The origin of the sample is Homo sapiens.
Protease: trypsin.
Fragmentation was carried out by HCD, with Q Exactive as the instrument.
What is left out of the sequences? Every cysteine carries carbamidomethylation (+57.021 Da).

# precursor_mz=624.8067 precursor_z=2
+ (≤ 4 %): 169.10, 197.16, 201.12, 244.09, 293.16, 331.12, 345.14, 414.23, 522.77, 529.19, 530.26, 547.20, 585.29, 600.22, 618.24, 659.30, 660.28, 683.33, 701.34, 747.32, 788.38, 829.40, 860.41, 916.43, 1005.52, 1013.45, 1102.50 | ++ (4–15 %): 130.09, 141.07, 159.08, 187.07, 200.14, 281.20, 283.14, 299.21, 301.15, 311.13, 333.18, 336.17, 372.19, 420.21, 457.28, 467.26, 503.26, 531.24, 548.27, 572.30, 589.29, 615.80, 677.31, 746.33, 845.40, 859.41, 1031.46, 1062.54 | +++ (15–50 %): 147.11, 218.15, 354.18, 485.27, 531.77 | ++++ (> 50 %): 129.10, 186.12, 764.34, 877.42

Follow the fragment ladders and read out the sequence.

Precursor: m/z 624.8067; charge: 2+; neutral mass: 1247.599 Da.

Stepping through the y ions from the C-terminus, beginning from water plus a proton (19.018):
y1 147.11: +128.09 = K
y2 218.15: +71.04 = A
y3 333.18: +115.03 = D
y4 420.21: +87.03 = S
y5 548.27: +128.06 = Q
y6 677.31: +129.04 = E
y7 764.34: +87.03 = S
y8 877.42: +113.08 = L/I
y9 1005.52: +128.10 = K
y10 1062.54: +57.02 = G
Difference between MH+ and the last y ion: 186.07 = perhaps W, or A + D, or E + G (order unknown)

In the b series, reading runs from the N-terminus and begins at a proton (1.007):
b(n) 187.07: +186.06 = perhaps W, or A + D, or E + G (order unknown)
b(n) 244.09: +57.02 = G
b(n) 372.19: +128.10 = K
b(n) 485.27: +113.08 = L/I
b(n) 572.30: +87.03 = S
b(n) 701.34: +129.04 = E
b(n) 829.40: +128.06 = Q
b(n) 916.43: +87.03 = S
b(n) 1031.46: +115.03 = D
b(n) 1102.50: +71.04 = A
What is left from the last b ion to MH+ less water: 128.10 = K

Putting the steps together: [gap 186.06]GKLSEQSDAK. This is not a full sequence. Each L may be isoleucine.

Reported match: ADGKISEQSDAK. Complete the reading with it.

- AD: calculated 186.064, observed 186.06
Whole peptide: calculated 1247.599 Da, measured 1247.599.

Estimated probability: 99%
Identified fragments: 129.10 [y1-H2O], 130.09 [y1-NH3], 147.11 [y1], 159.08 [a2], 186.12 [internal-GK], 187.07 [b2], 200.14 [y2-H2O], 201.12 [y2-NH3], 218.15 [y2], 244.09 [b3], 299.21 [internal-GKI], 301.15 [internal-DGK], 331.12 [internal-QSD], 333.18 [y3], 345.14 [internal-SEQ], 354.18 [b4-H2O], 372.19 [b4], 414.23 [internal-DGKI], 420.21 [y4], 457.28 [a5], 467.26 [b5-H2O], 485.27 [b5], 503.26 [y9++], 522.77 [y10-H2O++], 530.26 [y5-H2O], 531.24 [y5-NH3], 531.77 [y10++], 548.27 [y5], 572.30 [b6], 589.29 [y11++], 615.80 [precursor-H2O++], 659.30 [y6-H2O], 660.28 [y6-NH3], 677.31 [y6], 683.33 [b7-H2O], 701.34 [b7], 746.33 [y7-H2O], 747.32 [y7-NH3], 764.34 [y7], 829.40 [b8], 859.41 [y8-H2O], 877.42 [y8], 916.43 [b9], 1005.52 [y9], 1013.45 [b10-H2O], 1031.46 [b10], 1062.54 [y10], 1102.50 [b11]